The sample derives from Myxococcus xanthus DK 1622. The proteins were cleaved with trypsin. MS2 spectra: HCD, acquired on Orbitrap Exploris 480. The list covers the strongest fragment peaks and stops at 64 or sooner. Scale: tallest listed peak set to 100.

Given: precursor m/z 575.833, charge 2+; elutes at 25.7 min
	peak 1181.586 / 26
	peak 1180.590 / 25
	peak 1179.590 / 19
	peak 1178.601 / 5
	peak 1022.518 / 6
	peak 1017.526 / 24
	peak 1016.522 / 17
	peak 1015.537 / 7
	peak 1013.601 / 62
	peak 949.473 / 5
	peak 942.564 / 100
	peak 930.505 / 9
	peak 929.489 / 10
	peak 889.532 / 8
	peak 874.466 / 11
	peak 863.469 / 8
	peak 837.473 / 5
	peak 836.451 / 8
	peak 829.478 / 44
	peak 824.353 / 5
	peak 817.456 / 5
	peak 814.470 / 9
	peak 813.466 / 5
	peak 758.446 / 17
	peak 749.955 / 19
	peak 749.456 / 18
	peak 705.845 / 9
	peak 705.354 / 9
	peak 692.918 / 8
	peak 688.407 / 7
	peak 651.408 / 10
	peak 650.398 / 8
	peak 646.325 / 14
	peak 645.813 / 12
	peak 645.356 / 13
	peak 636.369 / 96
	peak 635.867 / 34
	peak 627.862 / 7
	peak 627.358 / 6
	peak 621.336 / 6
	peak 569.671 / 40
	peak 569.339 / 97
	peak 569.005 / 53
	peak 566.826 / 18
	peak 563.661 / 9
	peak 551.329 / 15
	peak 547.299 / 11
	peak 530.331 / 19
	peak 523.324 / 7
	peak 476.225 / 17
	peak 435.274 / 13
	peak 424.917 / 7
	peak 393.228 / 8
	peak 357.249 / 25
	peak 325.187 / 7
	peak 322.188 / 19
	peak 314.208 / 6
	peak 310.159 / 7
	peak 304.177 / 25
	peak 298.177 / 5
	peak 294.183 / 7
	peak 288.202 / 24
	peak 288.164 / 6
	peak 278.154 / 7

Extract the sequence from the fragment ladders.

Precursor record: m/z 575.833 | charge 2+ | neutral mass 1149.651 Da.

Reading the y ions from the C-terminus, with water plus a proton (19.018) as the start:
y2 288.202: +269.184 = tentatively L/I + R, order unknown
y4 530.331: +242.129 = tentatively E + L/I, or K + N, order unknown
y5 645.356: +115.025 = D
y6 758.446: +113.090 = L/I
y7 829.478: +71.032 = A
y8 942.564: +113.086 = L/I
y9 1013.601: +71.037 = A
MH+ minus the last y ion: 137.06 = H

b fragments, read from the N-terminus, starting with one proton (1.007):
b 322.188: +321.181 = unidentified residues
b 393.228: +71.040 = A
b 621.336: +228.108 = tentatively D + L/I, or E + V, or M + P, order unknown
b 863.469: +242.133 = tentatively E + L/I, or K + N, order unknown
Beyond the last b ion, up to the whole peptide (MH+, less water): 269.18 = tentatively L/I + R, order unknown

The steps fix HALALD[242.133][269.184], where a mass stands for residues that they leave open. Read L as L or I.

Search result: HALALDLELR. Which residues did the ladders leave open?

242.133: LE, 242.127 by calculation
269.184: LR, 269.185 by calculation
The peptide's calculated mass is 1149.651 Da.

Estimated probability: 99%
Fragment ions: 942.564 is y8 | 1013.601 is y9 | 829.478 is y7 | 304.177 is b3-18 | 288.202 is y2 | 530.331 is y4 | 322.188 is b3 | 566.826 is precursor-18^2 | 758.446 is y6 | 645.356 is y5 | 393.228 is b4 | 863.469 is b8 | 621.336 is b6
Probably co-isolated: SLITQYSDYVGHPIK/3 at m/z 574.30, with 314.208 is b3 | 357.249 is y3 | 551.329 is y5 | 650.398 is y6 | 813.466 is y7